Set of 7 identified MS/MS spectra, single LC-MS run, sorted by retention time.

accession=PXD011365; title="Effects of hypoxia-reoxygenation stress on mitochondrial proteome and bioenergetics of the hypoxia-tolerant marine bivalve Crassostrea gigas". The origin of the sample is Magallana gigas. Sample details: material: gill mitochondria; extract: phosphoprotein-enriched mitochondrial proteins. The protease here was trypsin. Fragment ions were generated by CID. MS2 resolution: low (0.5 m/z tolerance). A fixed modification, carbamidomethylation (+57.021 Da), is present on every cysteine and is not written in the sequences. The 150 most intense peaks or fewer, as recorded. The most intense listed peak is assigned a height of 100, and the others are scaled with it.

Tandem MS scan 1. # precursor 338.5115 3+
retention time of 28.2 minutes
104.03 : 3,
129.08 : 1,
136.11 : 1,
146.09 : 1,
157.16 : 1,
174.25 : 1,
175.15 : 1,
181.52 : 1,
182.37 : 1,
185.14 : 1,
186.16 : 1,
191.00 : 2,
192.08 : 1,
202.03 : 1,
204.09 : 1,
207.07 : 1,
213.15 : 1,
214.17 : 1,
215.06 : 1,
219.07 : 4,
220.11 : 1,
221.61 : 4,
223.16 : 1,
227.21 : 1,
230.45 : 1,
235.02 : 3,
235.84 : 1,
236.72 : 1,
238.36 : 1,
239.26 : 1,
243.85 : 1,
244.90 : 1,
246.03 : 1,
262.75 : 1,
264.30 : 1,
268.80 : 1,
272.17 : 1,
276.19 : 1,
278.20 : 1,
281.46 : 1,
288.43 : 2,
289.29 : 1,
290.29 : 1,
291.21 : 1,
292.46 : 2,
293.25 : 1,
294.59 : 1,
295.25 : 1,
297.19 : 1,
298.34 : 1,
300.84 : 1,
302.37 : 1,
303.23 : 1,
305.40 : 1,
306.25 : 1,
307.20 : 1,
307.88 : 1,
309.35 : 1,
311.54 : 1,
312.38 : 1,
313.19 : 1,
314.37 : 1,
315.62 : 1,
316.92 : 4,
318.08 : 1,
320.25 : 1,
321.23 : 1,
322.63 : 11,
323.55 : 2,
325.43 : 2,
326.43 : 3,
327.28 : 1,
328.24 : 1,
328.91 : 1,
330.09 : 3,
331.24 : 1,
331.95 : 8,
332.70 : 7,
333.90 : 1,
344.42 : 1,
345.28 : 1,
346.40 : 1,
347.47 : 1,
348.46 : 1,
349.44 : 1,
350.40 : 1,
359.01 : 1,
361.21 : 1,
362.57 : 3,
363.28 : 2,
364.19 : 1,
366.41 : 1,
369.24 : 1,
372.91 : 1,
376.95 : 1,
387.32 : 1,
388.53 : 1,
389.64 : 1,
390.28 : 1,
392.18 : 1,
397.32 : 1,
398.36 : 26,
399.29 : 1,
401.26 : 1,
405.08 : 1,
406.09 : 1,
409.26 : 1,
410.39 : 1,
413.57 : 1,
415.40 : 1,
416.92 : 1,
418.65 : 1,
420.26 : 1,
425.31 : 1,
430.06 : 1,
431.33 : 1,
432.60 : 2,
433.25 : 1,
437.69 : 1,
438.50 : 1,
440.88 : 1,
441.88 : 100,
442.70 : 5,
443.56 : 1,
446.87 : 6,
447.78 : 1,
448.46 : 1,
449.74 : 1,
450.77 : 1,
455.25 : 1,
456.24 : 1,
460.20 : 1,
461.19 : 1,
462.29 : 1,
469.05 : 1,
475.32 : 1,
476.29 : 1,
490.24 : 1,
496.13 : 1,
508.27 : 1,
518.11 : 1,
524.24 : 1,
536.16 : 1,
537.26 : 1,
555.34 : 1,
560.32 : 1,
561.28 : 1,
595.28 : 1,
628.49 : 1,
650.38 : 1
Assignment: MSAAEHVLR - firm
Mods: none
Theoretical neutral mass: 1012.5124 Da
Matched intensity: 53%
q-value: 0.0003
Annotation:
441.88 y8(2+)
398.36 y7(2+)
219.07 b2
362.57 y6(2+)
191.00 a2

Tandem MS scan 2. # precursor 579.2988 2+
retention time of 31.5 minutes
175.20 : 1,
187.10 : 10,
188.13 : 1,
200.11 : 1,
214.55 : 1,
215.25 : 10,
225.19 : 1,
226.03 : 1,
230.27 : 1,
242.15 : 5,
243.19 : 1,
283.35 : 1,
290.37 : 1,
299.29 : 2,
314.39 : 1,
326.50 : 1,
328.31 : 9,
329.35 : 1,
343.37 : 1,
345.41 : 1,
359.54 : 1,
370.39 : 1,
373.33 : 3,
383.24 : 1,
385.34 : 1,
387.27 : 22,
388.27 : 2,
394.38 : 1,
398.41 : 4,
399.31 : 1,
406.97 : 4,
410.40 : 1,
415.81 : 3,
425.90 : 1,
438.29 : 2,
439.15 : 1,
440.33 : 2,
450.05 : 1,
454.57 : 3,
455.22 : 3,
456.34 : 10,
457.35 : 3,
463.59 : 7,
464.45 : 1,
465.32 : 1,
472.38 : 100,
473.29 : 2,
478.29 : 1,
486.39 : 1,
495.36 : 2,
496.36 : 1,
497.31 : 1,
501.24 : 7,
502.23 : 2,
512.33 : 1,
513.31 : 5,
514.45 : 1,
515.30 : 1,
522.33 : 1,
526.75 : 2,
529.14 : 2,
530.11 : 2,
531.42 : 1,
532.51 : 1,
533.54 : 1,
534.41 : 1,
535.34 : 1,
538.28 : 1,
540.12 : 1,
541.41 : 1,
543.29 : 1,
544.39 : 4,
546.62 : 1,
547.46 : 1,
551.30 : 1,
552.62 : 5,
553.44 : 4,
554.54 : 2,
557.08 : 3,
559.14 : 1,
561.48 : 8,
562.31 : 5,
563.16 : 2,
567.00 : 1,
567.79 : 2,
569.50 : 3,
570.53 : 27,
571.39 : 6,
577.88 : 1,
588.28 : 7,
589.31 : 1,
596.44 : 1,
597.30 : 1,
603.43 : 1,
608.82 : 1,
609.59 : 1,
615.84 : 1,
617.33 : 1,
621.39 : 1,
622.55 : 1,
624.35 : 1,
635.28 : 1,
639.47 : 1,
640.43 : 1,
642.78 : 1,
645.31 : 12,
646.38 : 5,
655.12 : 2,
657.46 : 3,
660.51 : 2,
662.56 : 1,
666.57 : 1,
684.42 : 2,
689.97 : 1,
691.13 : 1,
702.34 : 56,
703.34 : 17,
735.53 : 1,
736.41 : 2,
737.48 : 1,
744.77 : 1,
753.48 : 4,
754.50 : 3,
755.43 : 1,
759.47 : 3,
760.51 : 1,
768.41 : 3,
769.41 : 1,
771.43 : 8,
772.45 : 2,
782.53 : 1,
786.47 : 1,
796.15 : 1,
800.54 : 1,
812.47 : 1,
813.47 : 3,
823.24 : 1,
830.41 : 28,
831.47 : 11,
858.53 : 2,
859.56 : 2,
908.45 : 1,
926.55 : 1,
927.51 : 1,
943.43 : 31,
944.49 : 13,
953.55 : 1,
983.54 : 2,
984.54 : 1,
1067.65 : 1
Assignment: TILQGGSNPDR - firm
Mods: none
Theoretical neutral mass: 1156.5836 Da
Matched intensity: 70%
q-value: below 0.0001
Annotation:
472.38 y9(2+)
702.34 y7
943.43 y9
830.41 y8
570.53 precursor-H2O(2+)
387.27 y3
703.34 y7 isotope
944.49 y9 isotope
645.31 y6
831.47 y8 isotope
187.10 a2
215.25 b2
456.34 b4
328.31 b3
771.43 b8
501.24 y4
588.28 y5
513.31 b5
646.38 y6 isotope
753.48 b8-H2O
415.81 y8(2+)
657.46 b7
813.47 y8-NH3
457.35 b4 isotope
772.45 b8 isotope
495.36 b5-H2O
388.27 y3 isotope
502.23 y4 isotope
514.45 b5 isotope
496.36 b5-H2O isotope
589.31 y5 isotope

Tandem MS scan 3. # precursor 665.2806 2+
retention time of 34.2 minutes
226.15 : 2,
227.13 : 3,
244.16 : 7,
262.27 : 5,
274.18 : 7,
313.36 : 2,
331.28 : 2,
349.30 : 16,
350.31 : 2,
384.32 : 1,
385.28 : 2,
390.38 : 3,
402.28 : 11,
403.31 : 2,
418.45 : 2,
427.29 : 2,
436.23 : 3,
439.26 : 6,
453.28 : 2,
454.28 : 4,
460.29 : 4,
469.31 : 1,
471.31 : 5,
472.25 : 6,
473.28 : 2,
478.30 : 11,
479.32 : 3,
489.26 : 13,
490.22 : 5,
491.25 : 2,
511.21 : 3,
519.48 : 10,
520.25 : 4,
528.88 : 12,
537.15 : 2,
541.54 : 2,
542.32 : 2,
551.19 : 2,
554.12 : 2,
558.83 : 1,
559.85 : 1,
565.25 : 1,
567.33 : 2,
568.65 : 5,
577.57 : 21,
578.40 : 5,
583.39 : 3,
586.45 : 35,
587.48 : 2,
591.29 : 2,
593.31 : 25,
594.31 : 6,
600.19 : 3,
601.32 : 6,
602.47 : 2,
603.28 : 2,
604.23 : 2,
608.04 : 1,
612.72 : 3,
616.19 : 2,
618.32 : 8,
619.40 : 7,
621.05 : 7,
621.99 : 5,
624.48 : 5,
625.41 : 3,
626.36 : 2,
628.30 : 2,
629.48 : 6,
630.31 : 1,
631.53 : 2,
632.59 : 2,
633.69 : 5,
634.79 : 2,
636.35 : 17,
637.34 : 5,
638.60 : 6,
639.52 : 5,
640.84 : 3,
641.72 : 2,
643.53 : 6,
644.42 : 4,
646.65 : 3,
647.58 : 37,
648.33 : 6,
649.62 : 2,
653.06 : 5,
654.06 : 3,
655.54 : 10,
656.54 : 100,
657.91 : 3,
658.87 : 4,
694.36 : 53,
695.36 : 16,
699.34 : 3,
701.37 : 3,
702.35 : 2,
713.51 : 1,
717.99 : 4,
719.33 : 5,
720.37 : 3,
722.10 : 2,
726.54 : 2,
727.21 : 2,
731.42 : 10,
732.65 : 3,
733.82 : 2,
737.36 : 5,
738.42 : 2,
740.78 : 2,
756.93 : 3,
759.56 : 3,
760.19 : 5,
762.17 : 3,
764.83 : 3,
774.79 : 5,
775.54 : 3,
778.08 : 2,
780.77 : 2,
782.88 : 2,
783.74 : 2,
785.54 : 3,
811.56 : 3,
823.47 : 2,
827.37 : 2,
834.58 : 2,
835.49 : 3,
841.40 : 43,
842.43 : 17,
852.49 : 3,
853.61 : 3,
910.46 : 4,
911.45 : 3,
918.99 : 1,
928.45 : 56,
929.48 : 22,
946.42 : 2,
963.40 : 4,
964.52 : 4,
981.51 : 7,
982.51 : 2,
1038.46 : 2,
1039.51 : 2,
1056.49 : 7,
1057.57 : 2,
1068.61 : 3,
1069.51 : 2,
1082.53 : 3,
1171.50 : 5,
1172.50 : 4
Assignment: SADQSFTDESSR - firm
Mods: none
Theoretical neutral mass: 1328.5481 Da
Matched intensity: 62%
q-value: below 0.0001
Annotation:
656.54 precursor-H2O(2+)
928.45 y8
694.36 y6
841.40 y7
586.45 y10(2+)
593.31 y5
929.48 y8 isotope
577.57 y10-H2O(2+)
842.43 y7 isotope
636.35 b6
349.30 y3
695.36 y6 isotope
489.26 b5
528.88 y9(2+)
478.30 y4
402.28 b4
618.32 b6-H2O
274.18 b3
981.51 b9
1056.49 y9
472.25 b5-NH3
594.31 y5 isotope
1171.50 y10
262.27 y2
737.36 b7
471.31 b5-H2O
637.34 b6 isotope
719.33 b7-H2O
490.22 b5 isotope
460.29 y4-H2O
964.52 b9-NH3
910.46 y8-H2O
963.40 b9-H2O
1172.50 y10 isotope
852.49 b8
479.32 y4 isotope
823.47 y7-H2O
1057.57 y9 isotope
331.28 y3-H2O
1039.51 y9-NH3
350.31 y3 isotope
385.28 b4-NH3
738.42 b7 isotope
403.31 b4 isotope
982.51 b9 isotope
473.28 b5-NH3 isotope

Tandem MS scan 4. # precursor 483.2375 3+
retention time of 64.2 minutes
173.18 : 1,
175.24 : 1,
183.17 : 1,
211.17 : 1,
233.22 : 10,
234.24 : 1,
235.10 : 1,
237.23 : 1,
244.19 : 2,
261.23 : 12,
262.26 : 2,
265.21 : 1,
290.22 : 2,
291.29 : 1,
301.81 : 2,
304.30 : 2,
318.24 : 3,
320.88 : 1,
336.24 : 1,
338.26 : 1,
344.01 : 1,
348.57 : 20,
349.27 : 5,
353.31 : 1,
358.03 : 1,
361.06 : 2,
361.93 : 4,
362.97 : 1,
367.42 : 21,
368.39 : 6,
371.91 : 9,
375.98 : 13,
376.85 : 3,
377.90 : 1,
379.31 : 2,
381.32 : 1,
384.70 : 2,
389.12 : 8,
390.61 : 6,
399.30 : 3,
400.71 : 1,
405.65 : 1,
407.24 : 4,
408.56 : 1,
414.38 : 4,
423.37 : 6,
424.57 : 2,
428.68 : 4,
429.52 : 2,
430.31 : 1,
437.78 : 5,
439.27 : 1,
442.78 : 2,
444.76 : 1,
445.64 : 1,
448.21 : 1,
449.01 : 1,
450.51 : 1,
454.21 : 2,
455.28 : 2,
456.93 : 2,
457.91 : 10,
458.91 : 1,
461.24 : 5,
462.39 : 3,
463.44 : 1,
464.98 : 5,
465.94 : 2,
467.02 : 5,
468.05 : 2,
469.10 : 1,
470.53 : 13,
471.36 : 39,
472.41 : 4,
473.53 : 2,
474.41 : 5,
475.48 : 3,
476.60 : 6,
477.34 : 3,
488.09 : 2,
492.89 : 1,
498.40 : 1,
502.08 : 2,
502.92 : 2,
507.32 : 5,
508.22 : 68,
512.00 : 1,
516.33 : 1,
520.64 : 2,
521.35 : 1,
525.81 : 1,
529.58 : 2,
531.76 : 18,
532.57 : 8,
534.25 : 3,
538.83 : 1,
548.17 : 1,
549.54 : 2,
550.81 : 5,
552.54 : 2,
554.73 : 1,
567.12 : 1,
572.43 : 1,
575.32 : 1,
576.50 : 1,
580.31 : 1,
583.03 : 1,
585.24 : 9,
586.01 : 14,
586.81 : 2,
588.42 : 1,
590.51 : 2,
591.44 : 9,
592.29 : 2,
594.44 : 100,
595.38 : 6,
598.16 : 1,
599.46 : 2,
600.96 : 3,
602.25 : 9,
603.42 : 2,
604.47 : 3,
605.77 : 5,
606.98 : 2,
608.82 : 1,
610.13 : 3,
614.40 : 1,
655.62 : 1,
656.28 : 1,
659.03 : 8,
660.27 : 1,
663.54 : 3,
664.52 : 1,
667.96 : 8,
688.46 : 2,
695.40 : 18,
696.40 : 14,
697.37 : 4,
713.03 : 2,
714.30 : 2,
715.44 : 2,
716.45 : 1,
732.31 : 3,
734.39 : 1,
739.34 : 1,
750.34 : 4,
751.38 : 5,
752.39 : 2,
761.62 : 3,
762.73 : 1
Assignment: LFSSVGDAHEMVR - firm
Mods: none
Theoretical neutral mass: 1446.6925 Da
Matched intensity: 23%
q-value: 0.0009
Annotation:
594.44 y11(2+)
261.23 b2
233.22 a2
457.91 y8(2+) or b9(2+)
371.91 y6(2+)
591.44 b6
659.03 y12-H2O(2+)
592.29 b6 isotope

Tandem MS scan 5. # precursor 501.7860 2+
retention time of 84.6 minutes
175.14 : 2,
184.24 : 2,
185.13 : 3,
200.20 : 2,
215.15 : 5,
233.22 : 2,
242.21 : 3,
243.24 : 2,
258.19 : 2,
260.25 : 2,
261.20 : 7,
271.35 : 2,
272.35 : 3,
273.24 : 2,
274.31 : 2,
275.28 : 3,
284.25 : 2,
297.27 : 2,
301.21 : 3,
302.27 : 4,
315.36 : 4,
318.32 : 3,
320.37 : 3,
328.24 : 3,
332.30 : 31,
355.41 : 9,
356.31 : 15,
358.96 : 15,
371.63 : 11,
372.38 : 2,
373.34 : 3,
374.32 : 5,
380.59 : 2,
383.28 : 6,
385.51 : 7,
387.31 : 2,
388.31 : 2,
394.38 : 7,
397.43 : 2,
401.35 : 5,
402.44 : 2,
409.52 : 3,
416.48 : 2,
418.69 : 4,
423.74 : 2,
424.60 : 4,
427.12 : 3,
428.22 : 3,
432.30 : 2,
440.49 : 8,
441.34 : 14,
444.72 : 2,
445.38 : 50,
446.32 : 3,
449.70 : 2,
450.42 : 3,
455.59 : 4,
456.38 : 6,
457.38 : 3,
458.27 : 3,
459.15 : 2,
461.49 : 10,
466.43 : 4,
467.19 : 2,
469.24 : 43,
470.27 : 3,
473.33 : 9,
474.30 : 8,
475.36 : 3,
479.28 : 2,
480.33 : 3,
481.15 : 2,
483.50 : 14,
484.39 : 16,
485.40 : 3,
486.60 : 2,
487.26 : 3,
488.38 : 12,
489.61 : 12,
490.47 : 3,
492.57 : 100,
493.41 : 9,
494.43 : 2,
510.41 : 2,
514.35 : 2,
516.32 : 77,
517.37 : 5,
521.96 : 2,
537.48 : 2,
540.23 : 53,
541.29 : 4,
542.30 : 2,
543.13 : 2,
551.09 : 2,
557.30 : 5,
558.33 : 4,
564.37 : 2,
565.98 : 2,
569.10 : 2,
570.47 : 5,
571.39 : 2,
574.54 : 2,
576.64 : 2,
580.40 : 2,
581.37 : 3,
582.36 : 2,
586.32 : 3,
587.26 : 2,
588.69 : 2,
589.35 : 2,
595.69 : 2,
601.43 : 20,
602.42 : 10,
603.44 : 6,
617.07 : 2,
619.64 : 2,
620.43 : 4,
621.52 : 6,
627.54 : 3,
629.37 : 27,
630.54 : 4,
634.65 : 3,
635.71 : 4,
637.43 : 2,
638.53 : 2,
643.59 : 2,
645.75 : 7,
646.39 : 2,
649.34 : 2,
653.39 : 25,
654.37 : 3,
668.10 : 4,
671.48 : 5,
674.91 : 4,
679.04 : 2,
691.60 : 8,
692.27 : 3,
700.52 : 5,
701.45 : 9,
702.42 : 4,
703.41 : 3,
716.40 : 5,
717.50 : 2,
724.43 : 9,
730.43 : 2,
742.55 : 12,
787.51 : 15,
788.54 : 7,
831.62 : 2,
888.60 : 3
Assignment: EMLLALANK - firm
Mods: none
Theoretical neutral mass: 1001.5580 Da
Matched intensity: 47%
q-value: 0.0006
Annotation:
492.57 precursor-H2O(2+)
516.32 y5
540.23 b5-H2O
445.38 y4
469.24 b4-H2O
332.30 y3
629.37 y6
653.39 b6-H2O
356.31 b3-H2O
742.55 y7 or b7
724.43 b7-H2O
374.32 b3
671.48 b6
517.37 y5 isotope
630.54 y6 isotope
541.29 b5-H2O isotope
487.26 b4
446.32 y4 isotope
470.27 b4-H2O isotope
654.37 b6-H2O isotope

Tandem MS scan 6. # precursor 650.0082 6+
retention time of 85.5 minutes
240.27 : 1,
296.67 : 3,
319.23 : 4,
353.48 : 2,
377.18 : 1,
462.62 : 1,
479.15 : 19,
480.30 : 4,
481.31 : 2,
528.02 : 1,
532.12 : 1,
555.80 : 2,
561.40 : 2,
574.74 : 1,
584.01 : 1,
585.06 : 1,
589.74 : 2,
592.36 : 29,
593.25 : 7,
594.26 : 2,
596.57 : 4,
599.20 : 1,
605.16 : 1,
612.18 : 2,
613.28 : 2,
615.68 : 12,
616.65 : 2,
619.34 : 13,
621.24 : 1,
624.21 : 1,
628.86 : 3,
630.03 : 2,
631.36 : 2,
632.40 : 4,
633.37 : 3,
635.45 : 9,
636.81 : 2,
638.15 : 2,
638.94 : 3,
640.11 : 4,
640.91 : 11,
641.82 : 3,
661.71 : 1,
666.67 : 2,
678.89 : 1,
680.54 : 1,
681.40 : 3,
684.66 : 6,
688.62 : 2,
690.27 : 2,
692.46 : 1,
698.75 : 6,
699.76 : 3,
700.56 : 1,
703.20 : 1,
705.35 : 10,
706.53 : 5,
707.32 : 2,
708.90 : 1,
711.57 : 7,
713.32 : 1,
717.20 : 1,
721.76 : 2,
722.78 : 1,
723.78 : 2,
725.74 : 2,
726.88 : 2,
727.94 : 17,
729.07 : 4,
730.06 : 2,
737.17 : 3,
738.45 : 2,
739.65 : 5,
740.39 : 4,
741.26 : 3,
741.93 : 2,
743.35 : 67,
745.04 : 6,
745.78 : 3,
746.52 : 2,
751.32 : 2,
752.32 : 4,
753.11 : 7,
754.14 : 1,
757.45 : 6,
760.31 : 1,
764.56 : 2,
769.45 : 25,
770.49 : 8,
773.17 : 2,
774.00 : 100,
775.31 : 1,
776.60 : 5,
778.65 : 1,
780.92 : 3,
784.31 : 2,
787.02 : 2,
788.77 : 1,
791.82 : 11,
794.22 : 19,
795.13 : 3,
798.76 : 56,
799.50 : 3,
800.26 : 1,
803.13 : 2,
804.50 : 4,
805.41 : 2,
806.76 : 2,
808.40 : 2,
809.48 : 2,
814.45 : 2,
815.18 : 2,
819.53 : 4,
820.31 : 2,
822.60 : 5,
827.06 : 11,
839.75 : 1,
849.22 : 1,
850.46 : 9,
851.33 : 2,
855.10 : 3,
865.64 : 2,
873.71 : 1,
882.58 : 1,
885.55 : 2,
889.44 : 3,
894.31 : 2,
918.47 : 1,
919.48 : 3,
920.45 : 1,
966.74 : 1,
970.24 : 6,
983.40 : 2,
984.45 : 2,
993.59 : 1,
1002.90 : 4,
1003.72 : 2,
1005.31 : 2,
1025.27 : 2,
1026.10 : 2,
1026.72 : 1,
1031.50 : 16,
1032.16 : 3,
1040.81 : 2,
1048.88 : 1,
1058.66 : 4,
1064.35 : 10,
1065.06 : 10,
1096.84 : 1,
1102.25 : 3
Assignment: LASAGVAGEVKPLVGKPGETVVHEAHEQNADVILCGSR - good
Mods: only the fixed ones
Theoretical neutral mass: 3894.0058 Da
Matched intensity: 15%
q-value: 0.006
Annotation:
592.36 y5
479.15 y4
1031.50 b31(3+)
705.35 y6
1064.35 b32(3+)
593.25 y5 isotope
706.53 y6 isotope
319.23 y3
480.30 y4 isotope
804.50 y7
919.48 y8
805.41 y7 isotope
920.45 y8 isotope

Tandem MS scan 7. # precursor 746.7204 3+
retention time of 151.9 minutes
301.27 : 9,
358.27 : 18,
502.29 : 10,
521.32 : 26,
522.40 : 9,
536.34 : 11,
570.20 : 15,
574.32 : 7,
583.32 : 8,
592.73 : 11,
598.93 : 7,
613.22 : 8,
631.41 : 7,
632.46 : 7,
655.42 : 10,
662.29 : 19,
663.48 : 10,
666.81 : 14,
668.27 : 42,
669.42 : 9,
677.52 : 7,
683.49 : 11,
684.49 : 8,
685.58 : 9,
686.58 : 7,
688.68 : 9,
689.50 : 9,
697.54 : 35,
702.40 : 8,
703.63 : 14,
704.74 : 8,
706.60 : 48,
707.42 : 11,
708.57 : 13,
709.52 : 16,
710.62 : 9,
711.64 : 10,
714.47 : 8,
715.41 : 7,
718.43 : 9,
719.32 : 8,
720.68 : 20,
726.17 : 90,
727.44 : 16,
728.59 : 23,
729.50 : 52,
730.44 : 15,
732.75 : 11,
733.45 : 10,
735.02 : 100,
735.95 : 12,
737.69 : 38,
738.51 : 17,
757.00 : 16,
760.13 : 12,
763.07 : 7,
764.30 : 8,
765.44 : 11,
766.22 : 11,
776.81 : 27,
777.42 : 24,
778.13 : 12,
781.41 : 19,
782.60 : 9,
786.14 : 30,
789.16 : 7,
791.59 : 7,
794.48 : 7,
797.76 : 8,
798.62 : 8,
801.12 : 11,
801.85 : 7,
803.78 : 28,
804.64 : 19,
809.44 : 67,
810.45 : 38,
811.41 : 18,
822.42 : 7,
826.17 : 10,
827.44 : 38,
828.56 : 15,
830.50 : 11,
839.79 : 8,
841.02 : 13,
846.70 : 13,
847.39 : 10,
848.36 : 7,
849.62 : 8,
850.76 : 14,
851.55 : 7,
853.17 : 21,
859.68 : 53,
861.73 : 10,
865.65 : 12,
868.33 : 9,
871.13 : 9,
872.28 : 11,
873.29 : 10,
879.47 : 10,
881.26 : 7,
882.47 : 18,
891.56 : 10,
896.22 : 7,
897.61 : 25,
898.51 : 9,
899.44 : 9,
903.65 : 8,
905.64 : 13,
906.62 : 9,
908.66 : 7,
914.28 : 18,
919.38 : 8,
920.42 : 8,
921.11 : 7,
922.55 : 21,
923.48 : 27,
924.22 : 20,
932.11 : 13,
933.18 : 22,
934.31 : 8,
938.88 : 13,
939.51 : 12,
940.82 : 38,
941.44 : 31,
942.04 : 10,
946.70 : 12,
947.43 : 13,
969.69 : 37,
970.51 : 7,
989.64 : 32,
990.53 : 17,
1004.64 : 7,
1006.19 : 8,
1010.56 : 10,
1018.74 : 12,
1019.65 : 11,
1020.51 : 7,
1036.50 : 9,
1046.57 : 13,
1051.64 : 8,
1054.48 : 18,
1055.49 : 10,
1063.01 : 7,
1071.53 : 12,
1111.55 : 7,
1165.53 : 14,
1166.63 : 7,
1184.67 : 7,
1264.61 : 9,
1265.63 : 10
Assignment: QQLNEITPFIDGTLFYGPGK - firm
Mods: none
Theoretical neutral mass: 2237.1368 Da
Matched intensity: 32%
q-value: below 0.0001
Annotation:
726.17 b6
809.44 b7-H2O
859.68 b15(2+)
729.50 b13(2+)
706.60 y13(2+)
668.27 y6
810.45 b7-H2O isotope
827.44 b7
940.82 b16(2+)
969.69 b17(2+)
786.14 b14(2+)
521.32 y5
781.41 y7
882.47 y8
358.27 y4
1054.48 y10 or b9-NH3
757.00 y14(2+)
828.56 b7 isotope
1046.57 b19(2+) or y19-H2O(2+)
939.51 y9
1071.53 b9
522.40 y5 isotope
301.27 y3
782.60 y7 isotope
669.42 y6 isotope
613.22 b5
1184.67 b10